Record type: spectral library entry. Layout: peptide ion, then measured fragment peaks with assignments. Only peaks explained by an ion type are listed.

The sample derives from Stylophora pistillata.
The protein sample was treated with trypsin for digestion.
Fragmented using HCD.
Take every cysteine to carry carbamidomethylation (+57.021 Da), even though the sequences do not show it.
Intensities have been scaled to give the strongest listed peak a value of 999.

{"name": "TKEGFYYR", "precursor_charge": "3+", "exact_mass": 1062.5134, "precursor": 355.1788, "moz": [120.081, 136.076, 158.093, 175.119, 230.151, 251.128, 321.156, 338.182, 416.219, 501.246, 563.276, 705.334, 834.369], "height": [669, 987, 55, 563, 34, 49, 106, 999, 127, 739, 32, 100, 84], "annotation": ["immonium F", "immonium Y", "y1-NH3", "y1", "b2", "y3^2+", "y2-NH3", "y2", "b4", "y3", "b5", "y5", "y6"]}
Probability: 98%